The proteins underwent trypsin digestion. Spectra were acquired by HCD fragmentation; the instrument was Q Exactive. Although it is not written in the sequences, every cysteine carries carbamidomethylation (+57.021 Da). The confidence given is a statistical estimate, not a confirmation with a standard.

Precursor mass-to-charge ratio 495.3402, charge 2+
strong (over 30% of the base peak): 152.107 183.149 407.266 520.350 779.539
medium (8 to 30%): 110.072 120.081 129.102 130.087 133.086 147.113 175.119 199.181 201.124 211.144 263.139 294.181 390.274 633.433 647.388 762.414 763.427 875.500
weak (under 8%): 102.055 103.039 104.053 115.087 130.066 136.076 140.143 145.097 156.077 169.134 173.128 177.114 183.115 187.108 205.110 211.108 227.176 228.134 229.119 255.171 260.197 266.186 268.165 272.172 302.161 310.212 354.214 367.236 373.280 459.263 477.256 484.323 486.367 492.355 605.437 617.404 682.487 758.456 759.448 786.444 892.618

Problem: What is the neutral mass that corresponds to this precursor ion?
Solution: Evaluating 2 × (m/z − 1.00728) gives 988.666 Da.

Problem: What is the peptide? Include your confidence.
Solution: PLPK(cr)LIIK (prob. 0.90)

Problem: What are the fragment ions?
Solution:
mz,ion
129.102,y1-H2O
130.087,y1-NH3
147.113,y1
183.149,a2
211.144,b2
260.197,y2
373.280,y3
390.274,y6^2
407.266,internal LPK(cr)
486.367,y4
520.350,internal LPK(cr)L
617.404,b5
633.433,internal PK(cr)LII
682.487,y5
779.539,y6
892.618,y7

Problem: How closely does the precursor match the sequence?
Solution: Calculation gives m/z 495.3415, hence an error of -2.7 ppm.

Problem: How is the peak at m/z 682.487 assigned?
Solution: At m/z 682.487: y5, corresponding to the last 5 residues (KLIIK), charge 1+.